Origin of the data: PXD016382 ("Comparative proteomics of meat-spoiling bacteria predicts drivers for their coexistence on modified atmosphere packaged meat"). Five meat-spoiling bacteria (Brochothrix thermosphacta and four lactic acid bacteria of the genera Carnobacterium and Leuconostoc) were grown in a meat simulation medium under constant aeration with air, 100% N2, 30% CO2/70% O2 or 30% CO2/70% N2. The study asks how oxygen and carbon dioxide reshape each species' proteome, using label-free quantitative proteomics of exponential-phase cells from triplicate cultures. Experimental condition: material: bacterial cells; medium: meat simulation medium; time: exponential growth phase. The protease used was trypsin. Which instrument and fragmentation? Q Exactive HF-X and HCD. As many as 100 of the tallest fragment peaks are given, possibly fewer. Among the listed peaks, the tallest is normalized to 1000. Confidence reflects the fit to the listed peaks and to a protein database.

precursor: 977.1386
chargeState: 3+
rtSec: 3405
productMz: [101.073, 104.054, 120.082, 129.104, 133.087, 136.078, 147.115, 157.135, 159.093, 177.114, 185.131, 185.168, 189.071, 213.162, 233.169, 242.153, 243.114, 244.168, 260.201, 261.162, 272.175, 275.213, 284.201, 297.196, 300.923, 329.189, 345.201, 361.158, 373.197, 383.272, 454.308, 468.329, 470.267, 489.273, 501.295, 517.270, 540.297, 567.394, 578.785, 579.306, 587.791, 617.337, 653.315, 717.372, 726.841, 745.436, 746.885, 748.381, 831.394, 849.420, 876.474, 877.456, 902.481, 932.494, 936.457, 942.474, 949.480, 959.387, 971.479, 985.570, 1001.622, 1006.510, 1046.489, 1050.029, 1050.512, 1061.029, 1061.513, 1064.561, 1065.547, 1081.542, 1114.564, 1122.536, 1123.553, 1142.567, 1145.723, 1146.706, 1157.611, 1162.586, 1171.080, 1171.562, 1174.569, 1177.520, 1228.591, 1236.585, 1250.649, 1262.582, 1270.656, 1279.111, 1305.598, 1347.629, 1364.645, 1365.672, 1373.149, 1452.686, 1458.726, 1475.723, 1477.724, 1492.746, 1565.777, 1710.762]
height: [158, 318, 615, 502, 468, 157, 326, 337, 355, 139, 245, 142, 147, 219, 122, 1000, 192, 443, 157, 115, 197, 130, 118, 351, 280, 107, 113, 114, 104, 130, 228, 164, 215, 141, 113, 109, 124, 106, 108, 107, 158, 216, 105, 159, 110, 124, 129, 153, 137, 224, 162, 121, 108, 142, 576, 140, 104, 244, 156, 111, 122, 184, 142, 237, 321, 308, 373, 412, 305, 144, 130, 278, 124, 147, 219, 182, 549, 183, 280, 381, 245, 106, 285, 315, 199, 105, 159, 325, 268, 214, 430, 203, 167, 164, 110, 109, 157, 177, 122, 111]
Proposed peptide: IAGMTDGGQSGAMFIQNWSTMQNDLKK
Chance of being right: 99%
Other contenders: none
Elemental formula: C124H197N35O41S3
Calculated mass: 2928.3568 Da
Cleavages seen: 18 of 26
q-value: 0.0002
Residues whose order the peaks leave open: I1-A2, G8-Q9, G11-A12, F14-I15, Q16-N17, Q22-L25
Interpreted peaks: {"imm(Q)": 101.073, "imm(M)": 104.054, "imm(F)": 120.082, "y1-H2O": 129.104, "y1": 147.115, "a2": 157.135, "imm(W)": 159.093, "b2": 185.131, "b3": 242.153, "internal GGQ": 243.114, "y2": 275.213, "a4": 345.201, "internal TMQ": 361.158, "b4": 373.197, "y8²⁺": 489.273, "y6": 745.436, "y12²⁺": 746.885, "b9": 831.394, "y7": 876.474, "y15²⁺": 942.474, "precursor-NH3³⁺": 971.479, "y17²⁺": 1006.510, "b12": 1046.489, "y18²⁺": 1050.029, "y9": 1064.561, "y20²⁺": 1142.567, "y21²⁺": 1171.080, "b13": 1177.520, "y22²⁺": 1228.591, "y10": 1250.649, "y23²⁺": 1279.111, "y25-NH3²⁺": 1364.645, "y25²⁺": 1373.149, "y12-NH3": 1475.723, "y12": 1492.746}